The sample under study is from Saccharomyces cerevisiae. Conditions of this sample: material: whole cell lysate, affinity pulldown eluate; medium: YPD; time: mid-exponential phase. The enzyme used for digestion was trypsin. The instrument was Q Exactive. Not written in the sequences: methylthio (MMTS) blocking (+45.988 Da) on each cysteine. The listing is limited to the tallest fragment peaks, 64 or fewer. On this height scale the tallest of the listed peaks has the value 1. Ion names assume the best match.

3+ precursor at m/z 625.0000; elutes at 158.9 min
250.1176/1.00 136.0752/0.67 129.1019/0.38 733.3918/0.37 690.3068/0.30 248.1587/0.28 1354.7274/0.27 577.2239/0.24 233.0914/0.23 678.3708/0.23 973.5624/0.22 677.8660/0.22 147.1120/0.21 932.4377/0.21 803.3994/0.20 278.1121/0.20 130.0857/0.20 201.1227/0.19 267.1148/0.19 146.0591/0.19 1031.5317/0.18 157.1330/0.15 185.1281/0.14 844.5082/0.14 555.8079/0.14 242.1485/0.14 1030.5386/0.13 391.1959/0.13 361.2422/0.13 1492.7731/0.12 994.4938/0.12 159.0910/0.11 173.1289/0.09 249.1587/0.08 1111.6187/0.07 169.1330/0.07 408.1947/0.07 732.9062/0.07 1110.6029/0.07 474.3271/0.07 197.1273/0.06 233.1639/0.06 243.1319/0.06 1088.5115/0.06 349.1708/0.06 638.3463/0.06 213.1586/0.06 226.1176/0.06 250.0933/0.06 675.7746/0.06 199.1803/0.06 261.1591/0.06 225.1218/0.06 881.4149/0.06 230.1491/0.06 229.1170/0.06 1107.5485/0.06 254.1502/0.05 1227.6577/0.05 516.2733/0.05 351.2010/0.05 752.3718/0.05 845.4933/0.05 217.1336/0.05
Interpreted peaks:
| m/z | ion |
|---|---|
| 147.1120 | y(1) |
| 248.1587 | y(2) |
| 361.2422 | y(3) |
| 474.3271 | y(4) |
| 844.5082 | y(7) |
| 1110.6029 | y(9) |
| 555.8079 | y(9)++ |
| 1354.7274 | y(11) |
| 677.8660 | y(11)++ |
| 278.1121 | b(2) |
| 391.1959 | b(3) |
| 129.1019 | y(1)-H2O |
| 130.0857 | y(1)-NH3 |
| 230.1491 | y(2)-H2O |
| 250.1176 | a(2) |
| 225.1218 | int EL-H2O |
| 226.1176 | int QP |
| 242.1485 | int IQ |
| 243.1319 | int EL |
| 752.3718 | int PFHELQ |
| 136.0752 | imm. Y |
| 678.3708 | y(11)++ iso1 |
Sequence: NYIQPFHELQELLTK, 99%
Modified residues: none
Precursor error: +0.0 ppm
Backbone bonds with an ion: 9 of 14
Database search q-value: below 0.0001
Organism: Saccharomyces cerevisiae
Precursor neutral mass: 1871.978 Da
Residues whose order the peaks leave open: N1-Y2, P5-F6, H7-E8, L9-E11